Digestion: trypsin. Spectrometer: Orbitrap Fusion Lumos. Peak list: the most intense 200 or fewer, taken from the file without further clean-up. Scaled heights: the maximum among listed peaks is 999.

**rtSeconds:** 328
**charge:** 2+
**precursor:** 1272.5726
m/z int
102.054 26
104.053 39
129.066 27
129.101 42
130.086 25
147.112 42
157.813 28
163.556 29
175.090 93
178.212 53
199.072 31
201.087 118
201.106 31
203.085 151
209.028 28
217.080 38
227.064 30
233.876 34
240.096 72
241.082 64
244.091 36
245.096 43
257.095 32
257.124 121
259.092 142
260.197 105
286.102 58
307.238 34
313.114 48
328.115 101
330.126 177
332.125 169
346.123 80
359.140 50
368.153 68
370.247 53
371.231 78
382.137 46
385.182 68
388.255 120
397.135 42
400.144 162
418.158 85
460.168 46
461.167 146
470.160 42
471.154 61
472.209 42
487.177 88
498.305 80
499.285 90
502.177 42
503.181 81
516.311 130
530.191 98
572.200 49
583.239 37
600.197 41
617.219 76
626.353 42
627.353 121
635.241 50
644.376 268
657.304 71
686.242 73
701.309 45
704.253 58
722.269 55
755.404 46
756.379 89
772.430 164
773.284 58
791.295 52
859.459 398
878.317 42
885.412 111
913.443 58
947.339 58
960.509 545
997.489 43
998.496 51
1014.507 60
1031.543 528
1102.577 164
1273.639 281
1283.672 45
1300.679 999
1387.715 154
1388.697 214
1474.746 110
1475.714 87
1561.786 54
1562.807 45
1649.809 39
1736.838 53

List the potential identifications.
MAEESSSSSSSSSPTAATSQQQQLK (99%)

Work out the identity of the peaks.
102.054 imm. E, 104.053 imm. M, 129.101 y1-18, 130.086 y1-17, 147.112 y1, 175.090 a2, 199.072 internal-ES-18, 201.087 internal-AE, 203.085 b2, 217.080 internal-ES, 241.082 internal-EE-18, 257.124 internal-QQ, 259.092 internal-EE, 260.197 y2, 328.115 internal-EES-18, 330.126 internal-AEE, 332.125 b3, 346.123 internal-EES, 370.247 y3-18, 371.231 y3-17, 385.182 internal-QQQ, 388.255 y3, 461.167 b4, 498.305 y4-18, 499.285 y4-17, 516.311 y4, 530.191 b5-18, 617.219 b6-18, 627.353 y5-17, 635.241 b6, 644.376 y5, 704.253 b7-18, 722.269 b7, 755.404 y6-17, 772.430 y6, 791.295 b8-18, 859.459 y7, 878.317 b9-18, 960.509 y8, 1014.507 y9-17, 1031.543 y9, 1102.577 y10, 1283.672 y12-17, 1300.679 y12, 1387.715 y13, 1474.746 y14, 1561.786 y15

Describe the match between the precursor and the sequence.
The calculated m/z comes out at 1272.5719, for an error of +0.5 ppm.